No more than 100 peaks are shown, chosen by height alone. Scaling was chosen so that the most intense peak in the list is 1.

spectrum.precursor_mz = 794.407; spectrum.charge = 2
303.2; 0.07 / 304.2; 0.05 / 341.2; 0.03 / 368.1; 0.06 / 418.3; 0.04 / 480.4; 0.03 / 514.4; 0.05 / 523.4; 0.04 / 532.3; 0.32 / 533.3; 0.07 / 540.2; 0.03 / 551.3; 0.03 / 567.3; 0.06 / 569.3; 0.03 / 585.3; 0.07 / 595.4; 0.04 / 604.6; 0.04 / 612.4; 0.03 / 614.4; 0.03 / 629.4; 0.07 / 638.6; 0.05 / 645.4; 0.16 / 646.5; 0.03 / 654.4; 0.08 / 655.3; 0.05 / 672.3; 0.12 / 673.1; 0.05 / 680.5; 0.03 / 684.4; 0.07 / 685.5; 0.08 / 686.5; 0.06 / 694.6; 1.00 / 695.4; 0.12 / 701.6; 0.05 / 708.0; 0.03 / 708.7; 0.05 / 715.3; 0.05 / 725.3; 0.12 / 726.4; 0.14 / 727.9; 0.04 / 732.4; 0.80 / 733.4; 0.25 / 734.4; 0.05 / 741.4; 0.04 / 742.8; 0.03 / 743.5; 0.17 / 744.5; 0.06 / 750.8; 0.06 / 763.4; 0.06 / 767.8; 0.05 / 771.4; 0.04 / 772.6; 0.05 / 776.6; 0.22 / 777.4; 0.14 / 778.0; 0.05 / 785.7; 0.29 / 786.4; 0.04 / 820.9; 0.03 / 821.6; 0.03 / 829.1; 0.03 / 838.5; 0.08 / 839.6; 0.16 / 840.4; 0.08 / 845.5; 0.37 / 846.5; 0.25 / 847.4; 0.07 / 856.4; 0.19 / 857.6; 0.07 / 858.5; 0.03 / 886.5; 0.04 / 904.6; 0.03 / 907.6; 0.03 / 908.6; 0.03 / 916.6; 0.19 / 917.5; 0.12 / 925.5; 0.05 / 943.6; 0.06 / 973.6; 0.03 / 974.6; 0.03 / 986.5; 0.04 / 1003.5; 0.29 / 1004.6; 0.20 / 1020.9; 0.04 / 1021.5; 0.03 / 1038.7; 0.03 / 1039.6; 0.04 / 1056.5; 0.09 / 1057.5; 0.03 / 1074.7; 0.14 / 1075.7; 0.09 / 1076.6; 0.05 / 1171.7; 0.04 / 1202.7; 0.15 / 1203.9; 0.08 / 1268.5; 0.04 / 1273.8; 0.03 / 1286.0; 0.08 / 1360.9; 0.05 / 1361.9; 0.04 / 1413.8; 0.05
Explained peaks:
732.4,y6
845.5,y7
532.3,y4
1003.5,y9
785.7,p-H2O^2
733.4,y6 M+1
846.5,y7 M+1
1004.6,y9 M+1
916.6,y8
856.4,b9
743.5,b8
645.4,y5
839.6,b9-NH3
1202.7,y11
726.4,b8-NH3
1074.7,y10
672.3,b7
725.3,b8-H2O
917.5,y8 M+1
1075.7,y10 M+1
1056.5,b11
1203.9,y11 M+1
840.4,b9-NH3 M+1
654.4,b7-H2O
838.5,b9-H2O
303.2,y2
857.6,b9 M+1
585.3,b6
533.3,y4 M+1
943.6,b10
744.5,b8 M+1
567.3,b6-H2O
673.1,b7 M+1
1413.8,b14
925.5,b10-H2O
986.5,y9-NH3
418.3,y3
1039.6,b11-NH3
646.5,y5 M+1
1038.7,b11-H2O
1273.8,y12
Possible identities:
#1 LNSAQASAISINDQR (99%)
Mods: none; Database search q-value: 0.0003; Observed mass: 1586.799 Da; Residues whose order the peaks leave open: L1-S3

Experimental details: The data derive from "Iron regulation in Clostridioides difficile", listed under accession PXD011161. Sample from Clostridioides difficile 050-P50-2011. The study examines how Clostridioides difficile adapts to iron limitation and what role the ferric uptake regulator Fur plays, using transcriptomics, proteomics and metabolomics. Wild type and a fur mutant were grown in minimal medium with low (0.2 µM) or high (15 µM) iron and harvested in exponential phase. Sample details: material: cells (cytoplasmic proteome); genotype: wild type; treatment: high iron; dose: 15 µM iron; time: exponential growth phase; medium: Clostridium difficile minimal medium (CDMM). The proteins were cleaved with trypsin. The fragmentation method was CID, and the measurements were made on LTQ Orbitrap Elite. Fragments were measured at unit resolution, so match them within 0.5 m/z.